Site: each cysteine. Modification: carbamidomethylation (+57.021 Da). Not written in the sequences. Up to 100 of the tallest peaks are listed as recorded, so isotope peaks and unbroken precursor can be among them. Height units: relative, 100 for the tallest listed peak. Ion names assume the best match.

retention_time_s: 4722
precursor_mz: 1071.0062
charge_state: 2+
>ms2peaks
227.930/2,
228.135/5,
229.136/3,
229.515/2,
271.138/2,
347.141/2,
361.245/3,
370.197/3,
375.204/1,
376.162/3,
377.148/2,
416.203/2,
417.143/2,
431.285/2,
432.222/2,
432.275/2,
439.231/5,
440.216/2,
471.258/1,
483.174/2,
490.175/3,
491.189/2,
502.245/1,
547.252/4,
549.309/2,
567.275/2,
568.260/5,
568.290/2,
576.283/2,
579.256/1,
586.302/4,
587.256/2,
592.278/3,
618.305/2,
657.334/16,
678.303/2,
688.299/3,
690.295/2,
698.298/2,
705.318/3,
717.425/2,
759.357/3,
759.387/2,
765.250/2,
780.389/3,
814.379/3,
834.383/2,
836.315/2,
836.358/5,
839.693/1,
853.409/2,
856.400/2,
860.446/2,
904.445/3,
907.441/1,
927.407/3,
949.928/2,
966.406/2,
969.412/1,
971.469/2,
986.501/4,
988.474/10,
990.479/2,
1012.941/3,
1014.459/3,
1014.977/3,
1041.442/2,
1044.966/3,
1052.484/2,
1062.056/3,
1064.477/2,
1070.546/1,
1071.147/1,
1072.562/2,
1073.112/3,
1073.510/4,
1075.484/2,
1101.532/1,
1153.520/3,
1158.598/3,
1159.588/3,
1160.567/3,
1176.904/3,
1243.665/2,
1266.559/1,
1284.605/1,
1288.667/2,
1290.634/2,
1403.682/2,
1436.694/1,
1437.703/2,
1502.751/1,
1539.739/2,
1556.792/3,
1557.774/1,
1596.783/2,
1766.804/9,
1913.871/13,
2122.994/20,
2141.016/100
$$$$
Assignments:
- y3+ +YTR, 439.231
- y4+ +F, 586.302
- y5+ +A, 657.334
- y8+ +ETT, 988.474
- y10+ +GI, 1158.598
- y12+ +FM, 1436.694
- y16+, 1766.804
- y17+ +F, 1913.871
- y18++ +N, 1014.459
- b2+ +IN, 228.135
- b3+ +F, 375.204
- b4+ +G, 432.222
- b5+ +N[Deamidated], 547.252
- b7+ +GT, 705.318
- b11+, 1153.520
- y4-H2O+, 568.290
- b6-NH3+, 587.256
- b7-NH3+, 688.299
- b8-H2O+, 834.383
- b9-NH3+, 966.406
- FGN[Deamidated]G internal, 377.148
- y12+ isotope, 1437.703
Possible peptides:
1. INFGN[Deamidated]GTFMGIETTAFYTR 0.98
Modifications: deamidation on N5; Elemental formula: C97H141N23O30S; Explained intensity: 25%; Bonds covered: 11 of 18; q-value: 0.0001; From protein: Outer membrane receptor for ferrienterochelin and colicins (SAMN05444388_108106, A0A1M5RDD6); Residues: 526-544; Precursor neutral mass: 2139.998 Da; Order not fixed by the main ion series: G6-T7, F8-M9, G10-I11, E12-T14, Y17-R19

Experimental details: The sample analysed here came from Flavobacterium johnsoniae. Digestion of the proteins employed trypsin. Measurements were performed with timsTOF Pro as the instrument.